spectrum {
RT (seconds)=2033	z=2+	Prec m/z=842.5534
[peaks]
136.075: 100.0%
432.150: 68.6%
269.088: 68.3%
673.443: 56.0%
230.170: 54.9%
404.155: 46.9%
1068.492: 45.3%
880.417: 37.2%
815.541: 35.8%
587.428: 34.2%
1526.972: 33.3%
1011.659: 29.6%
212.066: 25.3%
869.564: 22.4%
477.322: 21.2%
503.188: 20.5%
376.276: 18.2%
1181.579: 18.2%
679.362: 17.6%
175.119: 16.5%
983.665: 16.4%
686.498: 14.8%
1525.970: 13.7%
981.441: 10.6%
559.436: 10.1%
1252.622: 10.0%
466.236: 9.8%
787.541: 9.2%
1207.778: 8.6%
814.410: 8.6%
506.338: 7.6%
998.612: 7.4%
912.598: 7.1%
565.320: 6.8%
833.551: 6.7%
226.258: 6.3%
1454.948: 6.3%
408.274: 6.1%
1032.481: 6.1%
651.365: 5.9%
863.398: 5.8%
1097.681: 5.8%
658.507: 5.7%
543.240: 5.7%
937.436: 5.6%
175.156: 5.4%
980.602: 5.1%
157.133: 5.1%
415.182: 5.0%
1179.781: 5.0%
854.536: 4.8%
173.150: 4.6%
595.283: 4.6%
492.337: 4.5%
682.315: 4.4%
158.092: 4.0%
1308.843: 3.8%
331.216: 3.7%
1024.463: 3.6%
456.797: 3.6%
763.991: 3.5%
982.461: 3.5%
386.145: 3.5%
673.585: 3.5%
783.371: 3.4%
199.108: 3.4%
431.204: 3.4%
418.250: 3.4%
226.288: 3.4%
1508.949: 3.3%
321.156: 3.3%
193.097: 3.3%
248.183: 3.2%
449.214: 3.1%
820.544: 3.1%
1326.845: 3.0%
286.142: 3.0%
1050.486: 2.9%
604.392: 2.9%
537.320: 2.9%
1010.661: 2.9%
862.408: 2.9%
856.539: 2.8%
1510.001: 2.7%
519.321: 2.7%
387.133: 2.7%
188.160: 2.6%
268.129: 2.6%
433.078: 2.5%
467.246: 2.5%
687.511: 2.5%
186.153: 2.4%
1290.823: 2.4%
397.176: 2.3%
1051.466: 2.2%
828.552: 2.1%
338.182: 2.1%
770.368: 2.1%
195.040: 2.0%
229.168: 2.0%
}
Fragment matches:
cleaved tag	230.170
y1	376.276
b4 2+	456.797
y2	477.322
b5 2+	506.338
a1	559.436
b1	587.428
b7 2+	604.392
a2	658.507
y4	673.443
b2	686.498
a3	787.541
b3	815.541
precursor-H2O 2+	833.551
y6	869.564
b4	912.598
y7-H2O	980.602
a5	983.665
y7	998.612
b5	1011.659
y8	1097.681
a7	1179.781
b7	1207.778
b8-H2O	1290.823
b8	1308.843
Call: (+229.16)-K(+229.16)VEPVPVTK(+229.16)
Match probability: 0.99
Modified residues: a TMT 6/10/11-plex tag on the N-terminus, a TMT 6/10/11-plex tag on K1 and a TMT 6/10/11-plex tag on K9 | Precursor error: +1.1 ppm | Explained intensity: 34% | Cleavages seen: 7 of 8 | Taxon: Homo sapiens | Precursor neutral mass: 1683.092 Da | Order not shown by the fragments: P6-V7

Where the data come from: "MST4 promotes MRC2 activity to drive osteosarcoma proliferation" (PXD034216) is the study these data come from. Species: Homo sapiens. Conditions of this sample: strain: SaOS-2; material: osteosarcoma cells; tmt mix: MST4 overexpression and empty vector control, three replicates each. The proteins had been digested by trypsin. Spectra were acquired by HCD fragmentation; the instrument was Orbitrap Fusion.